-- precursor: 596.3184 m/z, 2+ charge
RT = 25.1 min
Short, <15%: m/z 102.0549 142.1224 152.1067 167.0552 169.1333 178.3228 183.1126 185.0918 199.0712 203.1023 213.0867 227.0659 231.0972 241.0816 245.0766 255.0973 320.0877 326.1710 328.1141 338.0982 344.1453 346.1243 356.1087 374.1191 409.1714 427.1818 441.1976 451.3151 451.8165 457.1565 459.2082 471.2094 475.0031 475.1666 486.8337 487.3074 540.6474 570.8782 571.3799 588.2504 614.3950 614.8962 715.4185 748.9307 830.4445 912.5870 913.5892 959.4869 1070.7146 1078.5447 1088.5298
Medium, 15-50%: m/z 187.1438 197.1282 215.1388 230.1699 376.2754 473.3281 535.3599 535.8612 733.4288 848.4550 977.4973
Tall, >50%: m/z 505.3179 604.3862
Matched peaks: y1 +K[TMT6plex] 376.2754 | y2 +E 505.3179 | y3 +V 604.3862 | y4 +E 733.4288 | y5 +D 848.4550 | y6 +E 977.4973 | y7 +T 1078.5447 | b2 +LT 215.1388 | b4 +ED 459.2082 | b5 +E 588.2504 | y2-18 487.3074 | y4-18 715.4185 | y5-18 830.4445 | y6-18 959.4869 | b2-18 197.1282 | b3-18 326.1710 | b4-18 441.1976 | a2 187.1438 | int TE-28 203.1023 | int TE-18 213.0867 | int ED-18 227.0659 | int TE 231.0972 | int ED 245.0766 | int TED-18 328.1141 | int DEV 344.1453 | int TED 346.1243 | int EDE-18 356.1087 | int EDE 374.1191 | int TEDE 475.1666 | imm. E 102.0549 | whole tag 230.1699
ID: LTEDEVEK[TMT6plex]
Probability correct: 99%
Chemical formula: C48[13C]4H87N10[15N]O20
Explained intensity: 72%
Backbone bonds with an ion: 7 of 7
Source protein: Myosin light chain 3 (Myl3, P09542)
Protein positions: 173-180
Taxon: Mus musculus
Observed mass: 1190.622 Da

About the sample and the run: Organism: Mus musculus. Experimental condition: strain: C57BL/6J; material: quadriceps muscle; extract: TiO2 phosphopeptide enrichment (acetyl-lysine flow-through); sex: female; mixed groups: young, aged, aged + Corylin, pooled reference. Proteins were cut into peptides with trypsin. The data come from Orbitrap Fusion Lumos.